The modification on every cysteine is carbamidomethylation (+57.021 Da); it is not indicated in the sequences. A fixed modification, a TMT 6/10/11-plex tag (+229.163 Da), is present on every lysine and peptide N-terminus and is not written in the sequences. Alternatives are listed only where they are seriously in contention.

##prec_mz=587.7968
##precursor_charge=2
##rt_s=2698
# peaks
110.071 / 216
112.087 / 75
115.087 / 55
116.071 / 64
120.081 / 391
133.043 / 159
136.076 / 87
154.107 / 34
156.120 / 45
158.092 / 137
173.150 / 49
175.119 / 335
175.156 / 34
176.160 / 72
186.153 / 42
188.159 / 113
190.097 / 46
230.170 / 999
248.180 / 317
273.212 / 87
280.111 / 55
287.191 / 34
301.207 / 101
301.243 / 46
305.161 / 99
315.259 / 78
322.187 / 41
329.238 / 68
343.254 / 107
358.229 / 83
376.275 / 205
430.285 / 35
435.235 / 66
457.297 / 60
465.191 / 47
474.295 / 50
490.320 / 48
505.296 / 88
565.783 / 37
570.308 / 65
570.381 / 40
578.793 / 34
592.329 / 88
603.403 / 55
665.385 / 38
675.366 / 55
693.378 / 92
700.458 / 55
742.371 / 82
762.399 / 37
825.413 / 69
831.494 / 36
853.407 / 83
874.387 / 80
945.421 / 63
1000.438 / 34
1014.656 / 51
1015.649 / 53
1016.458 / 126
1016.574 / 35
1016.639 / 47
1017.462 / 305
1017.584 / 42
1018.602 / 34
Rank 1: AGFSTCFR [very high, 99%]
PTMs: only the fixed ones; Theoretical neutral mass: 1173.5804 Da; Organism: Oreochromis niloticus; Peptide ends: one end was not made by the enzyme
Ion assignments: y1 (175.12); y2 (322.19); y7 (874.39); b1 (301.21); b2 (358.23); b3 (505.30); b4 (592.33); b5 (693.38); b6 (853.41); y1-NH3 (158.09); y2-NH3 (305.16); y3-NH3 (465.19); b5-H2O (675.37); a1 (273.21); a5 (665.39); a6 (825.41); p-H2O++ (578.79); imm R-NH3 (112.09); imm F (120.08); imm C(cam) (133.04); cleaved tag (230.17)

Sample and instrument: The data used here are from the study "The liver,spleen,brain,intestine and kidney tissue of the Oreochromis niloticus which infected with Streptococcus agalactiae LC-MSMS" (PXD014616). Sample: Oreochromis niloticus niloticus. Experimental condition: fraction: 10. Proteins were cut into peptides with trypsin. Data were collected with HCD fragmentation on Q Exactive.